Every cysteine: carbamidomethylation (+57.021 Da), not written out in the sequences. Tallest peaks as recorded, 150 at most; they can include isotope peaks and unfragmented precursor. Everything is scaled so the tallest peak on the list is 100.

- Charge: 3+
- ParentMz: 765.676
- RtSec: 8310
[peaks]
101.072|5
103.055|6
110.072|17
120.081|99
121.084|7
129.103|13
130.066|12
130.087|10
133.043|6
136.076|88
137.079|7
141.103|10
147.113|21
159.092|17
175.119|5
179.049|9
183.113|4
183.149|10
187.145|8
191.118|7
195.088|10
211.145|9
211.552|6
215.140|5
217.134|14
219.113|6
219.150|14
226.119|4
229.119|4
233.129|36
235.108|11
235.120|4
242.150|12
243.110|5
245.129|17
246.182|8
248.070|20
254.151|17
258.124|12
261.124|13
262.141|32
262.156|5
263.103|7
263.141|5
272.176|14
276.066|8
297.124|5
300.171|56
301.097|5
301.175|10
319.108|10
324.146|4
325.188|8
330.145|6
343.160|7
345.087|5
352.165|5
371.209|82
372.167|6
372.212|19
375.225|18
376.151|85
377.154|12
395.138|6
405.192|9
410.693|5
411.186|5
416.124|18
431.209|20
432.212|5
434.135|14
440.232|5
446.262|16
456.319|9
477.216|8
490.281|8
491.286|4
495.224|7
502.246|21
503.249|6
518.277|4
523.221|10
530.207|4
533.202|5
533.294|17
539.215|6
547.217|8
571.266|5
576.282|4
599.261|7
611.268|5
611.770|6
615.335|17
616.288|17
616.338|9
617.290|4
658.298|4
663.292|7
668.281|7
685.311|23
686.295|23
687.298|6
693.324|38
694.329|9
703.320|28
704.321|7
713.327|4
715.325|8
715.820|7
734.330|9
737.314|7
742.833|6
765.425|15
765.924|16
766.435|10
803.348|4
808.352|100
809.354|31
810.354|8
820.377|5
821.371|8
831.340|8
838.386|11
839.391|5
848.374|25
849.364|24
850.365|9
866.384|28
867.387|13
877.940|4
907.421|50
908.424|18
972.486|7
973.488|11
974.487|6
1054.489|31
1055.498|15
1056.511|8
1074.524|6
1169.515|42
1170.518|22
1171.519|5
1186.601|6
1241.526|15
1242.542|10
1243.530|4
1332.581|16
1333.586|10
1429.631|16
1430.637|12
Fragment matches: 147.113 [y1] | 262.141 [y2] | 375.225 [y3] | 446.262 [y4] | 533.294 [y5] | 693.324 [y6] | 808.352 [y7] | 907.421 [y8] | 1054.489 [y9] | 1169.515 [y10] | 1332.581 [y11] | 1429.631 [y12] | 715.325 [y12++] | 245.129 [b2] | 431.209 [b3] | 502.246 [b4] | 616.288 [b5] | 703.320 [b6] | 866.384 [b7] | 1241.526 [b10] | 129.103 [y1-H2O] | 130.087 [y1-NH3] | 599.261 [b5-NH3] | 685.311 [b6-H2O] | 686.295 [b6-NH3] | 848.374 [b7-H2O] | 849.364 [b7-NH3] | 217.134 [a2] | 838.386 [a7] | 229.119 [internal-ID] | 233.129 [internal-YP-CO] | 235.108 [internal-DF-CO] | 248.070 [internal-CS] | 258.124 [internal-WA] | 261.124 [internal-YP] | 263.103 [internal-DF] | 276.066 [internal-DC] | 301.097 [internal-CSA-H2O] | 319.108 [internal-CSA] | 372.167 [internal-WAN] | 376.151 [internal-PYD] | 405.192 [internal-FWA] | 434.135 [internal-DCSA] | 523.221 [internal-PYDF] | 539.215 [internal-YPYD] | 737.314 [internal-PYDFVD] | 120.081 [imm. F] | 133.043 [imm. C(cam)] | 136.076 [imm. Y] | 159.092 [imm. W] | 121.084 [imm. F isotope] | 137.079 [imm. Y isotope] | 377.154 [internal-PYD isotope] | 432.212 [b3 isotope] | 503.249 [b4 isotope] | 617.290 [b5 isotope] | 687.298 [b6-NH3 isotope] | 694.329 [y6 isotope] | 704.321 [b6 isotope] | 809.354 [y7 isotope] | 810.354 [y7 2nd isotope] | 839.391 [a7 isotope] | 850.365 [b7-NH3 isotope] | 867.387 [b7 isotope] | 908.424 [y8 isotope] | 1055.498 [y9 isotope] | 1170.518 [y10 isotope] | 1171.519 [y10 2nd isotope] | 1333.586 [y11 isotope] | 1430.637 [y12 isotope]
Interpretation: PFWANSYPYDFVDCSAIDK
P(correct): 0.99
Other possibilities: n/a
PTMs: only the fixed ones; Taxon: Homo sapiens; Measured neutral mass: 2294.006 Da

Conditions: Material from Homo sapiens was analysed. Sample conditions: material: stimulated saliva; extract: LysC and trypsin digest; method: nano-LC C18 reversed phase, Q Exactive HF, top12 DDA HCD. The data were collected using HCD fragmentation.